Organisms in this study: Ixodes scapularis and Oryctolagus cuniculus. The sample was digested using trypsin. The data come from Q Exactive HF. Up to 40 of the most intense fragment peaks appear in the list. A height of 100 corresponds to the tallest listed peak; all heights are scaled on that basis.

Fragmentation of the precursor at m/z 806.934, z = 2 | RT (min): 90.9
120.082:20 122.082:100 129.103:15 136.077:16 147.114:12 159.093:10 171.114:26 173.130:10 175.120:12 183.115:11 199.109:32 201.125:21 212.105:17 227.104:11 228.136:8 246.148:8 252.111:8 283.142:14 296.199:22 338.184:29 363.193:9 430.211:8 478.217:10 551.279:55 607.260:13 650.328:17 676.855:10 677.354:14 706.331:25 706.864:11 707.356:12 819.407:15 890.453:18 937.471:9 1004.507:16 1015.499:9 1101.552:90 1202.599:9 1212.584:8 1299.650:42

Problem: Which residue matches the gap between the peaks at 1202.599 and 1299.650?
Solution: Measured gap 97.051 versus residue mass 97.053: a match to proline (P).

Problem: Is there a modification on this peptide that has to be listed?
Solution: Nope.

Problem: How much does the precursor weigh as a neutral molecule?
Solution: First m/z − 1.00728, then × 2: 1611.853 Da.

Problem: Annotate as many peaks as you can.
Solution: 147.114 y1+ +K, 363.193 y3+ +SE, 478.217 y4+ +D, 607.260 y5+ +E, 706.331 y6+ +V, 819.407 y7+ +L, 890.453 y8+ +A, 1004.507 y9+ +N, 1101.552 y10+ +P, 551.279 y10++, 1202.599 y11+ +T, 1299.650 y12+ +P, 650.328 y12++, 201.125 b2+ +IS, 129.103 y1-H2O+, 183.115 b2-H2O+, 296.199 b3-H2O+, 173.130 a2+, 171.114 PT-CO internal, 199.109 PT internal, 212.105 PN internal, 283.142 PNA internal

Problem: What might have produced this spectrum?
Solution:
* ISLPTPNALVEDSEK [99%]